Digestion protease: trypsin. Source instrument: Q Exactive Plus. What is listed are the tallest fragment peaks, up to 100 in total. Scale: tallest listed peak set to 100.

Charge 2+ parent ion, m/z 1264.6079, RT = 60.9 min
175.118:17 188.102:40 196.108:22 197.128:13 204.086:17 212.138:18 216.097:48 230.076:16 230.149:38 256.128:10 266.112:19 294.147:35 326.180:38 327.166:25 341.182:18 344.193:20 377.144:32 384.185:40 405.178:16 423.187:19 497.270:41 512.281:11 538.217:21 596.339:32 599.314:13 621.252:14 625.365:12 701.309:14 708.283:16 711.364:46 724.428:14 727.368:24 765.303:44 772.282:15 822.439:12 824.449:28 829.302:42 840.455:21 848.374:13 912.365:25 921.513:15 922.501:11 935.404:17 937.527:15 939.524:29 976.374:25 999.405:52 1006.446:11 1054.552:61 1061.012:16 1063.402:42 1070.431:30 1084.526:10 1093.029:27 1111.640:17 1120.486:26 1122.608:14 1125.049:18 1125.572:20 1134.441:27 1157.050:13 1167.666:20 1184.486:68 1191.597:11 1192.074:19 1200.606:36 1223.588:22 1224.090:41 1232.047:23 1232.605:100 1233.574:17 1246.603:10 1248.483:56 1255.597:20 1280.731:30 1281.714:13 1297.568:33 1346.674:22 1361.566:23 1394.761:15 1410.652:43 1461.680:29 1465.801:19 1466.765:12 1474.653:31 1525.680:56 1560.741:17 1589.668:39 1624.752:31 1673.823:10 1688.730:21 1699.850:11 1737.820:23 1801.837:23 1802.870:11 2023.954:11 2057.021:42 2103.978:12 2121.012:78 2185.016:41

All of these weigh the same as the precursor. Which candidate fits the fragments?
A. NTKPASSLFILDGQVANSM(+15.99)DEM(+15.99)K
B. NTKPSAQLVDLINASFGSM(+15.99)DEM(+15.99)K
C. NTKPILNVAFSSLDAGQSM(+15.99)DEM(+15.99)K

B

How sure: confident
Labelled peaks:
- y2, 294.147
- y3, 423.187
- y4, 538.217
- y6, 772.282
- y7, 829.302
- y8, 976.374
- y9, 1063.402
- y10, 1134.441
- y11, 1248.483
- y12, 1361.566
- y13, 1474.653
- y14, 1589.668
- y15, 1688.730
- y16, 1801.837
- y20, 2185.016
- y21++, 1157.050
- b2, 216.097
- b3, 344.193
- b6, 599.314
- b7, 727.368
- b8, 840.455
- b9, 939.524
- b10, 1054.552
- b12, 1280.731
- b13, 1394.761
- b14, 1465.801
- y2-CH4SO, 230.149
- y3-H2O, 405.178
- y5-CH4SO, 621.252
- y6-CH4SO, 708.283
- y7-CH4SO, 765.303
- y9-CH4SO, 999.405
- y11-CH4SO, 1184.486
- y12-CH4SO, 1297.568
- y13-CH4SO, 1410.652
- y14-CH4SO, 1525.680
- y15-CH4SO, 1624.752
- y16-CH4SO, 1737.820
- y19-CH4SO, 2023.954
- y20-CH4SO, 2121.012
- y21-CH4SO++, 1125.049
- b3-H2O, 326.180
- b3-NH3, 327.166
- b8-H2O, 822.439
- b9-H2O, 921.513
- b9-NH3, 922.501
- a2, 188.102
- parent-CH4SO++, 1232.605
- parent-H2O++, 1255.597
- internal-PSA, 256.128
- internal-PSAQ, 384.185
- internal-PSAQL, 497.270
- internal-PSAQLV, 596.339